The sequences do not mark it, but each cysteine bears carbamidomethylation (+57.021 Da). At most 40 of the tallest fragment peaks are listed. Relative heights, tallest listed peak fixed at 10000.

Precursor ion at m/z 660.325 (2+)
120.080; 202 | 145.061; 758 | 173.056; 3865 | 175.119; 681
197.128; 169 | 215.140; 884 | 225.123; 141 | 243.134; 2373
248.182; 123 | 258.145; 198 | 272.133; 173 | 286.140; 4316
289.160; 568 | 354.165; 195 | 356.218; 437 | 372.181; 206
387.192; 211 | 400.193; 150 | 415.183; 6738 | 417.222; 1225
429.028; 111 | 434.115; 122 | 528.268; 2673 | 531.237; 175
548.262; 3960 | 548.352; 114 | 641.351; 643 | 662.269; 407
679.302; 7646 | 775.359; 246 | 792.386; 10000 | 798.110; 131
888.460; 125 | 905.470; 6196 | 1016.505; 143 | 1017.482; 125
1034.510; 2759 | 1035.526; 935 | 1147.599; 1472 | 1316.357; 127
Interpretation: [Carbamyl]-ELEILMMQNR [90%]
Mods: carbamylation on the N-terminus; Elemental formula: C54H94N16O18S2; Explained intensity: 95%; Bonds covered: 9 of 9
Explained peaks: 145.061 (a1), 173.056 (b1), 175.119 (y1), 215.140 (internal LE-CO), 225.123 (internal LE-H2O), 243.134 (internal LE), 258.145 (a2), 272.133 (y2-NH3), 286.140 (b2), 289.160 (y2), 356.218 (internal LEI), 387.192 (a3), 400.193 (y3-NH3), 415.183 (b3), 417.222 (y3), 528.268 (b4), 531.237 (y4-NH3), 548.262 (y4), 641.351 (b5), 679.302 (y5), 775.359 (y6-NH3), 792.386 (y6), 905.470 (y7), 1016.505 (y8-H2O), 1017.482 (y8-NH3), 1034.510 (y8), 1147.599 (y9)

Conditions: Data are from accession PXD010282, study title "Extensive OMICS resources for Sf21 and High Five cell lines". The study's record names Spodoptera frugiperda and Trichoplusia ni. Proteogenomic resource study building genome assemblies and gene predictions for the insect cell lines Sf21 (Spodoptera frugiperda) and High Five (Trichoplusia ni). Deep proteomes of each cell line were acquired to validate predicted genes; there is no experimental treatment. The sample: strain: High Five; material: cells; extract: tryptic peptides, high pH reversed-phase prefractionated; method: MaxQuant Andromeda peak list, HCD FTMS. Proteolysis was carried out with trypsin. Processing: isotope clusters collapsed and converted to charge 1; other peaks left as measured.